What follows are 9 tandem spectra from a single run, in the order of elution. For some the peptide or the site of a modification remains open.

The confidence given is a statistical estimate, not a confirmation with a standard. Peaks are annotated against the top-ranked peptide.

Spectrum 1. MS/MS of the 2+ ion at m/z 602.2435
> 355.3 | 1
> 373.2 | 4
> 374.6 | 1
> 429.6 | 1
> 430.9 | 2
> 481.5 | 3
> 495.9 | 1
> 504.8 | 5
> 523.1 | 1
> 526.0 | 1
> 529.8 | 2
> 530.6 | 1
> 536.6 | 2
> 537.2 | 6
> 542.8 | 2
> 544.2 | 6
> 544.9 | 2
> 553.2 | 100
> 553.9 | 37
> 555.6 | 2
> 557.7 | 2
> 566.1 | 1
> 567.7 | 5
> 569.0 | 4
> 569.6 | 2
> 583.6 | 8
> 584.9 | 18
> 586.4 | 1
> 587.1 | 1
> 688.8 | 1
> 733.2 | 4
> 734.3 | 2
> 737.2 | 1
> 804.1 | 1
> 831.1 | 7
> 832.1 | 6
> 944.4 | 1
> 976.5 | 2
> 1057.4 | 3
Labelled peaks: 373.2 = y3 +PEK, 831.1 = b7, 1057.4 = b9 +PE, 481.5 = y8-98(2+), 537.2 = b5-98, 733.2 = b7-98, 553.2 = prec-98(2+), 734.3 = b7-98 13C
Ranked matches:
  SGS(ph)RS(ph)PVPEK: less likely, 25%
  S(ph)GSRS(ph)PVPEK: less likely, 15%
These differ only in where the modification sits.
Measured neutral mass: 1202.472 Da

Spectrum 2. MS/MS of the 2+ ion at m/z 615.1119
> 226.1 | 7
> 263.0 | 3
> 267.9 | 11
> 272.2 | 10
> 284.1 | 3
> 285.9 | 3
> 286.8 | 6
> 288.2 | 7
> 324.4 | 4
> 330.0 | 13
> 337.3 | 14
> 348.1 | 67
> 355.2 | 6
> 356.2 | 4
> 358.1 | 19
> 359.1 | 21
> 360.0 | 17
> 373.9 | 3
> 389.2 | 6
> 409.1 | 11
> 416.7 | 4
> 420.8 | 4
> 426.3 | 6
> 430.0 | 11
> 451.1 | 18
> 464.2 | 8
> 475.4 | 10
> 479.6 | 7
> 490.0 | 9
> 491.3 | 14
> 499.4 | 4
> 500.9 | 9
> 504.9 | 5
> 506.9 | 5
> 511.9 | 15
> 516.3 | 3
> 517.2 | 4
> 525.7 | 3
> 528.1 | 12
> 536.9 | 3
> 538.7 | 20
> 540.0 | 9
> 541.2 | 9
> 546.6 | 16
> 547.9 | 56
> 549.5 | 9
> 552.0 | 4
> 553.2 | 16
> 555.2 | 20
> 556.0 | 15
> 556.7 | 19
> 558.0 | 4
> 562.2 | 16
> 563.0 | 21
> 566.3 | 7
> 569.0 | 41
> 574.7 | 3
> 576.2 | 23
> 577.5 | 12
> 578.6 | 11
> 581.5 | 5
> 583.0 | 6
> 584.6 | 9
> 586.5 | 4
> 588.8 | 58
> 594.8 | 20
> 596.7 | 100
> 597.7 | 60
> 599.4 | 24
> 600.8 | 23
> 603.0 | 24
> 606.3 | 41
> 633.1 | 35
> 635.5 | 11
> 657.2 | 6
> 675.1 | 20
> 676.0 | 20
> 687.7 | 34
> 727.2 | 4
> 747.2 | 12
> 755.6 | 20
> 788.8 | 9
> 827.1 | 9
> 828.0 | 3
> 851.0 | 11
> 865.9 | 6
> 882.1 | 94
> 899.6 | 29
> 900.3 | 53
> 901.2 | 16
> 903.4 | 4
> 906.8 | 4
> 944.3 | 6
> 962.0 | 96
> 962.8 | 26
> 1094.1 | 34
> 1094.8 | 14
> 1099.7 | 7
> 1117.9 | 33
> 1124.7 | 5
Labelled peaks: nothing assigned
Ranked matches: not identified
Measured neutral mass: 1228.209 Da

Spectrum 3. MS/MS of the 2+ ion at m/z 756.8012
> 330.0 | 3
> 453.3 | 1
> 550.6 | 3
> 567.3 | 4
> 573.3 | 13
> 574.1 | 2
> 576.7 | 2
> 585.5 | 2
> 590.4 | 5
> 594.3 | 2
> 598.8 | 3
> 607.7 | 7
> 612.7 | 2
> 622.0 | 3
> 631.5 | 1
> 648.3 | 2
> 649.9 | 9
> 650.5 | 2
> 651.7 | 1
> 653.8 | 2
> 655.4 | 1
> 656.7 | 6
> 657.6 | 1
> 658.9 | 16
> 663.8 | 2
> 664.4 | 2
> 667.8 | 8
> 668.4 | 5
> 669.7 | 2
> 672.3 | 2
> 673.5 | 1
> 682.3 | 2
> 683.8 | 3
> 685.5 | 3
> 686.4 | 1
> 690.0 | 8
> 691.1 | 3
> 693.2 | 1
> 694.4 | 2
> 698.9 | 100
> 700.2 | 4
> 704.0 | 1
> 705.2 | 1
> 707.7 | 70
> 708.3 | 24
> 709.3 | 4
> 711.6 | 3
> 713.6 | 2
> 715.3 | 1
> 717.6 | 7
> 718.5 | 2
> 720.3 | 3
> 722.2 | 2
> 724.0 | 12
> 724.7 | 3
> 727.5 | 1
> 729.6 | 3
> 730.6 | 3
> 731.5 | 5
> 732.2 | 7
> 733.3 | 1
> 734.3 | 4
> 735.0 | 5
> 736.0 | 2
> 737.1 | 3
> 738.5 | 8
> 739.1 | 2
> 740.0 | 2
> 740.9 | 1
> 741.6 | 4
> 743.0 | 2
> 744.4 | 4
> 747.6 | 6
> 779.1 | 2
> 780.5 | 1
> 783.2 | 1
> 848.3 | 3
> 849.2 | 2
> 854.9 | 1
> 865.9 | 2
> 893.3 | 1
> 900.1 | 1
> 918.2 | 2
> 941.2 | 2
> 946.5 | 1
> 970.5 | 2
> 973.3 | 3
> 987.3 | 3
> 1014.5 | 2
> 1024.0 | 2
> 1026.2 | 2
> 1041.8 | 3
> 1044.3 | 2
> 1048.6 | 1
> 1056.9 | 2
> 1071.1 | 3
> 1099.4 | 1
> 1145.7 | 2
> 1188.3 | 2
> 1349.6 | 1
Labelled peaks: nothing assigned
Ranked matches: no confident match
Measured neutral mass: 1511.588 Da

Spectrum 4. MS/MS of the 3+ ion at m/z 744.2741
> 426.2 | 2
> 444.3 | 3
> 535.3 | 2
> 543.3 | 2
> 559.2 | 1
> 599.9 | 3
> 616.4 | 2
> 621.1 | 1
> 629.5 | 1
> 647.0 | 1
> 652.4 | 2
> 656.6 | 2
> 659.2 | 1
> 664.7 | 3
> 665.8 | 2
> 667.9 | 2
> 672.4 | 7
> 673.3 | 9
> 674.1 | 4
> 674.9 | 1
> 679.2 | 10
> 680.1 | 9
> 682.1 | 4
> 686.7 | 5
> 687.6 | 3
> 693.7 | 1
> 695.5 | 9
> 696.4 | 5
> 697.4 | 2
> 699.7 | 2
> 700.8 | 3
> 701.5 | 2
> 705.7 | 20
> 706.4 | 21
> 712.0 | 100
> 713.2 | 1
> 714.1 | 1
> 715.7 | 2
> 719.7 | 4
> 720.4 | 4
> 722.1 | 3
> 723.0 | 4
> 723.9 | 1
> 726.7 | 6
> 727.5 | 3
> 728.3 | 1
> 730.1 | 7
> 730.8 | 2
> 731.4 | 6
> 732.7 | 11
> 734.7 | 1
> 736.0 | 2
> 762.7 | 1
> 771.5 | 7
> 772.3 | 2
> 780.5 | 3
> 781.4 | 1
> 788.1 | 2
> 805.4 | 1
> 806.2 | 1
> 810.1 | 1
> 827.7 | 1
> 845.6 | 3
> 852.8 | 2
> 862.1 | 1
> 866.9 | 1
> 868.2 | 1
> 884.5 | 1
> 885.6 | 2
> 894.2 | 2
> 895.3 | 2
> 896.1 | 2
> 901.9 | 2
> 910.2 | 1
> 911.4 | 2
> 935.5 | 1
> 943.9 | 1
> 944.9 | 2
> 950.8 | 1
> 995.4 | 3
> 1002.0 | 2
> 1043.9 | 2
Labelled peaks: nothing assigned
Ranked matches: no peptide assigned
Measured neutral mass: 2229.800 Da

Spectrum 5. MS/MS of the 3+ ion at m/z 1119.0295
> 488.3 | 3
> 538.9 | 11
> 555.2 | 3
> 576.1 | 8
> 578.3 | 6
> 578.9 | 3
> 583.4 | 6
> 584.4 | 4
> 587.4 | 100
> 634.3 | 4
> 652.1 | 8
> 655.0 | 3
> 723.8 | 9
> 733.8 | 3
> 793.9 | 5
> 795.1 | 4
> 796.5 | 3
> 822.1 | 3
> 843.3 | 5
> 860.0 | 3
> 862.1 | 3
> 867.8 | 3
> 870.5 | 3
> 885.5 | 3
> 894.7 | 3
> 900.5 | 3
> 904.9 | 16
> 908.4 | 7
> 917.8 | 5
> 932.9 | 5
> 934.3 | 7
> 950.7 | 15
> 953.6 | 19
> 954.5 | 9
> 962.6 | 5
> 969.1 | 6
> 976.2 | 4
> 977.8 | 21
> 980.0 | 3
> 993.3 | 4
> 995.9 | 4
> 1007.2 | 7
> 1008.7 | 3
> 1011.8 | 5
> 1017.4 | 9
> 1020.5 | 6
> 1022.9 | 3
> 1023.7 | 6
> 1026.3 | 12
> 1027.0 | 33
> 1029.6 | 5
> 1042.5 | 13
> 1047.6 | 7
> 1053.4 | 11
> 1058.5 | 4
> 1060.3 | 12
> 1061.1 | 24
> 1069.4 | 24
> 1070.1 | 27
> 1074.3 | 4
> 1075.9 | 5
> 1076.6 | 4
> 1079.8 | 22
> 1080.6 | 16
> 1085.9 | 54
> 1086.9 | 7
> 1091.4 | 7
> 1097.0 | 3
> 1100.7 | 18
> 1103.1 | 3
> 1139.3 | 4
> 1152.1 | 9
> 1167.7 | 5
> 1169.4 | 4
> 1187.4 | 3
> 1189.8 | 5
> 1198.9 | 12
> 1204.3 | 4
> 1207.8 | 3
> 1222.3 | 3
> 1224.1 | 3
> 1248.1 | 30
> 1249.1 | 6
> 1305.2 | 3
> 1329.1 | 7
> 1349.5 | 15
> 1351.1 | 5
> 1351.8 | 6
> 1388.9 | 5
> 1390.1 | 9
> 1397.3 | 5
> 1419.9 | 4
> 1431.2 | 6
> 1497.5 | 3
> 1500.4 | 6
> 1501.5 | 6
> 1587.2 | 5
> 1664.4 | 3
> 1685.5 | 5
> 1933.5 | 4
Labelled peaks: nothing assigned
Ranked matches: unidentified
Measured neutral mass: 3354.067 Da

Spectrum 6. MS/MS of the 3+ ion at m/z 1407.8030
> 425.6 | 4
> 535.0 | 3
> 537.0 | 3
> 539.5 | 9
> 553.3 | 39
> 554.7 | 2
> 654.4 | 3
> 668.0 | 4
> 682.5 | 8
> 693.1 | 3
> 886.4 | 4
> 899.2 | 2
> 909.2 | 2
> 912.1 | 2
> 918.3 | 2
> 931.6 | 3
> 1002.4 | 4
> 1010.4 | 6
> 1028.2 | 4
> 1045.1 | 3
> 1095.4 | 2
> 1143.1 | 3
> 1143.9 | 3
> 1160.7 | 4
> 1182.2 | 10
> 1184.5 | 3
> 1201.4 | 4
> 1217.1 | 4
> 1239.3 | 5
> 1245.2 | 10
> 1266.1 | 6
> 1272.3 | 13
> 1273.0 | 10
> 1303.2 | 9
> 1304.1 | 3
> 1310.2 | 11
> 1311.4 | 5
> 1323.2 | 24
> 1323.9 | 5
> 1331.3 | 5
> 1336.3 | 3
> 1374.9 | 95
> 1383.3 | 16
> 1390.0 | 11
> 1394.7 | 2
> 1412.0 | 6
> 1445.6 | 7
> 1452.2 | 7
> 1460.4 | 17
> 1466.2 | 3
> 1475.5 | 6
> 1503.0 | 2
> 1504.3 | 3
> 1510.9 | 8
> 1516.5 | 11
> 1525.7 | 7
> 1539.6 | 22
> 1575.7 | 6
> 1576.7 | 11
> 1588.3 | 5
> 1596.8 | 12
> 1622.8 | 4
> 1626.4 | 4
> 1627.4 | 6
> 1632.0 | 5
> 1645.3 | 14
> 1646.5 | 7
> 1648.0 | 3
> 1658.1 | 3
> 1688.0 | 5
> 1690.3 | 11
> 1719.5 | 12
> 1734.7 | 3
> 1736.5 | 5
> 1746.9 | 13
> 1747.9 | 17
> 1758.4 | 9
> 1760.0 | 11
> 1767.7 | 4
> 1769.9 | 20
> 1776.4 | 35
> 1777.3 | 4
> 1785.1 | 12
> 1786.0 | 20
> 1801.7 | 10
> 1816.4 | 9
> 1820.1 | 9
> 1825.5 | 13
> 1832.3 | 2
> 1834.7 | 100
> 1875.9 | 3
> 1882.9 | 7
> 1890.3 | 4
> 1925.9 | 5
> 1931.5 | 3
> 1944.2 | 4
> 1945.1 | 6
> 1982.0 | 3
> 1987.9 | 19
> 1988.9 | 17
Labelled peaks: nothing assigned
Ranked matches: no reliable match
Measured neutral mass: 4220.387 Da

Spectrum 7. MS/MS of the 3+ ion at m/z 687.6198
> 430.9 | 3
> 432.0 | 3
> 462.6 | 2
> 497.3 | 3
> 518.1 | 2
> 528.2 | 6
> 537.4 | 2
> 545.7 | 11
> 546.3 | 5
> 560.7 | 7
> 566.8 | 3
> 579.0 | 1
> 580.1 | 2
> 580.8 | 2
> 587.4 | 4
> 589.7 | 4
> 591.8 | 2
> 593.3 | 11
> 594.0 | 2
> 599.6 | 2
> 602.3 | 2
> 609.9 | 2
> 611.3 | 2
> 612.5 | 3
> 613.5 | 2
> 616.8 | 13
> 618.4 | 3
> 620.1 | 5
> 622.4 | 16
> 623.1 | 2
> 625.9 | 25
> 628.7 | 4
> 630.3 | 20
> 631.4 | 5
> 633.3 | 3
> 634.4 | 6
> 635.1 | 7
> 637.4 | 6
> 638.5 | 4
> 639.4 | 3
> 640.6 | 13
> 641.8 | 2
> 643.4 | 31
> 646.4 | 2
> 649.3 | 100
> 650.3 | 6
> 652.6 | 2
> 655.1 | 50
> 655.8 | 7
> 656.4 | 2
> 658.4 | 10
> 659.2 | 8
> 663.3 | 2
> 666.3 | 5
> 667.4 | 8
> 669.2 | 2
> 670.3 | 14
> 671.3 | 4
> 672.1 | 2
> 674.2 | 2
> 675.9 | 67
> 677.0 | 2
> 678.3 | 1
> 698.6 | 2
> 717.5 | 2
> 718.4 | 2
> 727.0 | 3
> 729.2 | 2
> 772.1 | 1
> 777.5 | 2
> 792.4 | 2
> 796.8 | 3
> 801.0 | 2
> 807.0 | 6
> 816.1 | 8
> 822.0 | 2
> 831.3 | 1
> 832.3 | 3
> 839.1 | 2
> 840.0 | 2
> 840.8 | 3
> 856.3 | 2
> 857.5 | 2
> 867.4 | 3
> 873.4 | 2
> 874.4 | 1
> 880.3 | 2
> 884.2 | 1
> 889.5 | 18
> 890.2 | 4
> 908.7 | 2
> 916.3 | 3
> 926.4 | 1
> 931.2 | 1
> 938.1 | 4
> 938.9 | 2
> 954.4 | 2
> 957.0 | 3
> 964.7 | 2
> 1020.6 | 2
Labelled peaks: nothing assigned
Ranked matches: no reliable match
Measured neutral mass: 2059.838 Da

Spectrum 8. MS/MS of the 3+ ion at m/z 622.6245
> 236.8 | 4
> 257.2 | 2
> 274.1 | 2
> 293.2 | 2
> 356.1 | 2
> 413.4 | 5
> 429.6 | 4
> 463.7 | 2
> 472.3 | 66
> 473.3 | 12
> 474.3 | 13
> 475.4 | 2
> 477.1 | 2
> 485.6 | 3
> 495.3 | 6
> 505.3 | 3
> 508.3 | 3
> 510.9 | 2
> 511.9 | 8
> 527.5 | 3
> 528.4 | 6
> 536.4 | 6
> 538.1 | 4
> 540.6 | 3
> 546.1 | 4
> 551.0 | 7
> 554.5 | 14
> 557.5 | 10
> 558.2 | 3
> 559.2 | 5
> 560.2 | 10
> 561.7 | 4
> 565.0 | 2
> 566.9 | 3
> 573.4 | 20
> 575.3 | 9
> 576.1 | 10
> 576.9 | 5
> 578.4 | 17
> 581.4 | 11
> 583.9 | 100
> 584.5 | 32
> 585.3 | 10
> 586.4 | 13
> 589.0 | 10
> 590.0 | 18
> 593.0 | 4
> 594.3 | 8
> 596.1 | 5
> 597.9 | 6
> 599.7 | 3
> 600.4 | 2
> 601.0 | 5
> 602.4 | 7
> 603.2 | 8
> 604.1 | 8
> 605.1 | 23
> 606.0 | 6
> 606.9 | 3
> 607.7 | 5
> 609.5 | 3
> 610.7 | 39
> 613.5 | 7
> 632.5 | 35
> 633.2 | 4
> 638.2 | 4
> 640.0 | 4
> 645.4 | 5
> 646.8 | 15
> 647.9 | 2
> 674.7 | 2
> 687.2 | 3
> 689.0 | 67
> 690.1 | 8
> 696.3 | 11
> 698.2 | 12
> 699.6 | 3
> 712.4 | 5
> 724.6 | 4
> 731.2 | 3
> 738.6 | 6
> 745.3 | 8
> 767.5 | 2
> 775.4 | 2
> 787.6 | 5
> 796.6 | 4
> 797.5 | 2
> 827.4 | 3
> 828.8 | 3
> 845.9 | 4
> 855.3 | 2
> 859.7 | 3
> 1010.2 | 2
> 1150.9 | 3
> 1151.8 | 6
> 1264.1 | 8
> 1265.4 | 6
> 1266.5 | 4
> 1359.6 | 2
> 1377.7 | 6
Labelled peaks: nothing assigned
Ranked matches: not identified
Measured neutral mass: 1864.852 Da

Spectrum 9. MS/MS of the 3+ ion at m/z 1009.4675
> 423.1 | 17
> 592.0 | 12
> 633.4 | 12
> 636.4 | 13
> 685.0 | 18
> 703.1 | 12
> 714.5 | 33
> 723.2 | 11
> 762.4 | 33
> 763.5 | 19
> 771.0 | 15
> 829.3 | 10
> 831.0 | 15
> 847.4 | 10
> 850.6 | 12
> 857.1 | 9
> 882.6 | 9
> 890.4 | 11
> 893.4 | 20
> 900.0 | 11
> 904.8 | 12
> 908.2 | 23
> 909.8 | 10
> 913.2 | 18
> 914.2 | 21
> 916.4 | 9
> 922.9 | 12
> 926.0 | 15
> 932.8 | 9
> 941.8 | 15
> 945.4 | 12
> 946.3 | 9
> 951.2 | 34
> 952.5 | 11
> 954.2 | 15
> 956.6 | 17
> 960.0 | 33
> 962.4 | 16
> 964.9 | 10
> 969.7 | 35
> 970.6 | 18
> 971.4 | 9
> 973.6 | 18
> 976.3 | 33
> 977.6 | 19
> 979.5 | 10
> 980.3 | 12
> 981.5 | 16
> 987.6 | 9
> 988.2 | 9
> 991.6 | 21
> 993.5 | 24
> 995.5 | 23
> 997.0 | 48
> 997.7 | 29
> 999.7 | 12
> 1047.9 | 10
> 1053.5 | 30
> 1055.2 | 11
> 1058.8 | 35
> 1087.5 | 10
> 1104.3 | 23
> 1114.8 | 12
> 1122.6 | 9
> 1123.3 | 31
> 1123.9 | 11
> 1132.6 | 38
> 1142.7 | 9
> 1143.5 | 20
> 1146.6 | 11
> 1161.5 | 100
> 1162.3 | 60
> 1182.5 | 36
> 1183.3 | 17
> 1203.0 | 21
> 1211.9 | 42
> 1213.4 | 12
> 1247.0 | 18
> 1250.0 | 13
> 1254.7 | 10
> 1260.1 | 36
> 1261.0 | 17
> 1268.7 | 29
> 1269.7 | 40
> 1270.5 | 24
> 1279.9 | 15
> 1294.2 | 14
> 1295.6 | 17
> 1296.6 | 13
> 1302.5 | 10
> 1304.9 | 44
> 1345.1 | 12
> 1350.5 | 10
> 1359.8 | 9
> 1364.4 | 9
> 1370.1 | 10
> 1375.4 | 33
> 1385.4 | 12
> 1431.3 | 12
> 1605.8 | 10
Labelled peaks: nothing assigned
Ranked matches: no peptide assigned
Measured neutral mass: 3025.381 Da

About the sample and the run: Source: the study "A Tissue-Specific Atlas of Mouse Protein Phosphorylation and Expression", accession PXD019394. Taxon: Mus musculus. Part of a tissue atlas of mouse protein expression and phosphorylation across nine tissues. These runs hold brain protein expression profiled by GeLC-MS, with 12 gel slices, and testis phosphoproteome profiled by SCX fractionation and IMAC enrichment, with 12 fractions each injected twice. Tissue protein extracts separated by SDS-PAGE (65 µg), gel slices digested in-gel with trypsin; phosphopeptides enriched by SCX fractionation and IMAC; LC-MS/MS on LTQ-Velos-Orbitrap. Experimental condition: run type: fraction series; material: testis; extract: phosphopeptides, SCX-IMAC enrichment; fraction: 5. Enzyme: trypsin. Fragmentation technique: CID. Expect fragment mass errors of up to 0.5 m/z.